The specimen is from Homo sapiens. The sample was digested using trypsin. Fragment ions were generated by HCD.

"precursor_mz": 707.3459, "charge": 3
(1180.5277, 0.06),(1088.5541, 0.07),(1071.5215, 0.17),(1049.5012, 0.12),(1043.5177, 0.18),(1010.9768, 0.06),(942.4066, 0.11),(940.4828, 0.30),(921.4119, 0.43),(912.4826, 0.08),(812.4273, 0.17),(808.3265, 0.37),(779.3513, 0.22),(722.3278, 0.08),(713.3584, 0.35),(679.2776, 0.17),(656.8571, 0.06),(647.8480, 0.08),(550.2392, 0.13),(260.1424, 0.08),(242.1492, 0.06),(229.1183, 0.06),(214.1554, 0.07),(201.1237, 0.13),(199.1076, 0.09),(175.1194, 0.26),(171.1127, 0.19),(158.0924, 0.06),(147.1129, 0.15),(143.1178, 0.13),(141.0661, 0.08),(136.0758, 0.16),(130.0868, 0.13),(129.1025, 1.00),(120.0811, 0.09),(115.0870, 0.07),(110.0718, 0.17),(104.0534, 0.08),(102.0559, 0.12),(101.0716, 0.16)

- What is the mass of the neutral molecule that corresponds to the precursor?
  Evaluating 3 × (m/z − 1.00728) gives 2119.016 Da.

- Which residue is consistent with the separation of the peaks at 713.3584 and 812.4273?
  The residue mass of valine (V) is 99.0684, which matches the gap of 99.0689.

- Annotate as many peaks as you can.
  y7 at 921.4119, y6 at 808.3265, b7 at 713.3584, b9 at 940.4828, y1 at 175.1194, b2 at 171.1127, y5 at 679.2776, b8 at 812.4273, b10 at 1071.5215, Q immonium at 101.0716, y4 at 550.2392, a2 at 143.1178, E immonium at 102.0559, y8 at 1049.5012, b12-H2O²⁺ at 647.8480, a9 at 912.4826, M immonium at 104.0534, int MK at 260.1424, a3 at 214.1554, b3 at 242.1492, y17²⁺ at 1010.9768, y1-NH3 at 158.0924, y9 at 1180.5277, b12²⁺ at 656.8571

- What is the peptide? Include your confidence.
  {"VAAAREDVQMKLEEC[Carbamidomethyl]SQR": 0.99}

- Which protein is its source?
  Proto-oncogene vav (VAV1, P15498), residues 297 to 314.

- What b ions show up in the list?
  b2, b3, b7, b8, b9, b10 and b12.

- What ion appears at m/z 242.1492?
  That's b3 at m/z 242.1492, in other words the first 3 residues (VAA), charge 1+.

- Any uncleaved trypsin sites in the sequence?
  It contains 2, located after R5 and K11.